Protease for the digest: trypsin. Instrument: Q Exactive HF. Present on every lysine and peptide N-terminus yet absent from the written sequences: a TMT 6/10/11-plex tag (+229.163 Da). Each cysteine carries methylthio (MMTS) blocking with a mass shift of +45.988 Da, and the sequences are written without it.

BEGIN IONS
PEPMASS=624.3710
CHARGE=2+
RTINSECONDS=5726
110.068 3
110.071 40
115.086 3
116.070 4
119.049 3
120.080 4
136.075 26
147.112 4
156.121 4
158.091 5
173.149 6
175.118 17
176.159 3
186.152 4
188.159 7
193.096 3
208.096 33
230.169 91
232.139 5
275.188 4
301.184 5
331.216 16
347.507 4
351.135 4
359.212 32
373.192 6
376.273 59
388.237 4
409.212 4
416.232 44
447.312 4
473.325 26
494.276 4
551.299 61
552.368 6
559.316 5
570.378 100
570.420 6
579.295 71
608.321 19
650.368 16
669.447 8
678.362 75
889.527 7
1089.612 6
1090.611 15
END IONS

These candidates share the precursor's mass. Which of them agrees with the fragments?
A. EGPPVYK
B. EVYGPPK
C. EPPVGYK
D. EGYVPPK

Option D: EGYVPPK. For the b and y ions, the match counts are 4 for A, 6 for B, 3 for C and 9 for D.

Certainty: 99%
Ion assignments: imm Y = 136.075, whole tag = 230.169, a1 = 331.216, b1 = 359.212, y1 = 376.273, a2 = 388.237, b2 = 416.232, y2 = 473.325, a3 = 551.299, y3-H2O = 552.368, y3 = 570.378, b3 = 579.295, a4 = 650.368, y4 = 669.447, b4 = 678.362, y6 = 889.527